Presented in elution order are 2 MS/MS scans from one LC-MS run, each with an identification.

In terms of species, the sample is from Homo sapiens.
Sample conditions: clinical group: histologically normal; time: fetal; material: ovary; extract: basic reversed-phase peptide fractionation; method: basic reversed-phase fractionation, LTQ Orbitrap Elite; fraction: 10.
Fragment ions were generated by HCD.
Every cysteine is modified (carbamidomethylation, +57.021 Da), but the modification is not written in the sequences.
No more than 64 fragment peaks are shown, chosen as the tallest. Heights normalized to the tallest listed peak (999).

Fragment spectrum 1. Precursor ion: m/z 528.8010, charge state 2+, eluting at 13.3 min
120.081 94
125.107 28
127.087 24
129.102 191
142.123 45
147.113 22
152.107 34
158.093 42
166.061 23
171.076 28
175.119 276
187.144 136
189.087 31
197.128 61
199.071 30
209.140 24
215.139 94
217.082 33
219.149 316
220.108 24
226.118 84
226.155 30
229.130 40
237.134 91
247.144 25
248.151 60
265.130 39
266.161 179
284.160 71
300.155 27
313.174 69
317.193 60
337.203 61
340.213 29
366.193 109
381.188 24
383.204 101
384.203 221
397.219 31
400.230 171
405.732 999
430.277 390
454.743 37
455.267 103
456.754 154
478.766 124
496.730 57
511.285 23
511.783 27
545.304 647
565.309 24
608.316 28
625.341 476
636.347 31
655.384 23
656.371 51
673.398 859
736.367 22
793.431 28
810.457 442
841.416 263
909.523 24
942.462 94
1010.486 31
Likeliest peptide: FVHKDLAAR (confident)
Calculated mass: 1055.5876 Da
Observed mass: 1055.587 Da
Fragment matches:
120.081 94 Imm-F
125.107 28 ?
127.087 24 ?
129.102 191 ?
142.123 45 ?
147.113 22 ?
152.107 34 ?
158.093 42 y1-NH3+
166.061 23 ?
171.076 28 ?
175.119 276 y1+
187.144 136 ?
189.087 31 ?
197.128 61 ?
199.071 30 ?
209.140 24 internal-VH-CO
215.139 94 ?
217.082 33 ?
219.149 316 a2+
220.108 24 ?
226.118 84 ?
226.155 30 ?
229.130 40 ?
237.134 91 internal-VH
247.144 25 b2+
248.151 60 ?
265.130 39 ?
266.161 179 internal-HK
284.160 71 ?
300.155 27 internal-DLA
313.174 69 ?
317.193 60 y3+
337.203 61 y6++
340.213 29 ?
366.193 109 b3-H2O+
381.188 24 internal-HKD
383.204 101 ?
384.203 221 b3+
397.219 31 b7-H2O++
400.230 171 ?
405.732 999 y7++
430.277 390 y4+
454.743 37 ?
455.267 103 y8++
456.754 154 ?
478.766 124 ?
496.730 57 ?
511.285 23 ?
511.783 27 ?
545.304 647 y5+
565.309 24 ?
608.316 28 ?
625.341 476 ?
636.347 31 ?
655.384 23 y6-H2O+
656.371 51 y6-NH3+
673.398 859 y6+
736.367 22 ?
793.431 28 b7-H2O+
810.457 442 y7+
841.416 263 ?
909.523 24 y8+
942.462 94 ?
1010.486 31 ?

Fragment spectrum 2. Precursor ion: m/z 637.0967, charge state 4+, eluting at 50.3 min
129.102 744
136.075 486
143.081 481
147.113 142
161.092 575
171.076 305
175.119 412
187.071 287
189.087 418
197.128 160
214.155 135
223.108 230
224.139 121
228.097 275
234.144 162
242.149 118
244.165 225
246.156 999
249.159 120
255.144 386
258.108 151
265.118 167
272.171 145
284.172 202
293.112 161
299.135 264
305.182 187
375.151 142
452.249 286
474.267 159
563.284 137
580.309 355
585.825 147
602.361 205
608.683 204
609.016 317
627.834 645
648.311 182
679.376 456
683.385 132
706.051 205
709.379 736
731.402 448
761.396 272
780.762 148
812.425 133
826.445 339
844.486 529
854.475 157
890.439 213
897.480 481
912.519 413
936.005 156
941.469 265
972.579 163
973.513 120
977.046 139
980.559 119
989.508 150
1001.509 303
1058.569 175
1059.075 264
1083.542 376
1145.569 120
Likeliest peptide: STQLYEPDRLQELKIEKLDAR (confident)
Calculated mass: 2544.3548 Da
Protein: Constitutive coactivator of PPAR-gamma-like protein 2 (FAM120C, Q9NX05)
Residues: 796-816
Observed mass: 2544.358 Da
Fragment matches:
129.102 744 ?
136.075 486 Imm-Y
143.081 481 ?
147.113 142 ?
161.092 575 a2+
171.076 305 b2-H2O+
175.119 412 y1+
187.071 287 ?
189.087 418 b2+
197.128 160 ?
214.155 135 ?
223.108 230 ?
224.139 121 ?
228.097 275 ?
234.144 162 ?
242.149 118 ?
244.165 225 ?
246.156 999 y2+
249.159 120 ?
255.144 386 ?
258.108 151 ?
265.118 167 ?
272.171 145 ?
284.172 202 ?
293.112 161 ?
299.135 264 b3-H2O+
305.182 187 ?
375.151 142 ?
452.249 286 ?
474.267 159 y4+
563.284 137 ?
580.309 355 ?
585.825 147 ?
602.361 205 y5+
608.683 204 y15+++
609.016 317 y15+++ isotope
627.834 645 ?
648.311 182 ?
679.376 456 ?
683.385 132 ?
706.051 205 y17+++
709.379 736 ?
731.402 448 y6+
761.396 272 ?
780.762 148 ?
812.425 133 ?
826.445 339 ?
844.486 529 y7+
854.475 157 ?
890.439 213 ?
897.480 481 ?
912.519 413 y15++
936.005 156 ?
941.469 265 ?
972.579 163 y8+
973.513 120 ?
977.046 139 y16++
980.559 119 ?
989.508 150 ?
1001.509 303 ?
1058.569 175 y17++
1059.075 264 y17++ isotope
1083.542 376 ?
1145.569 120 ?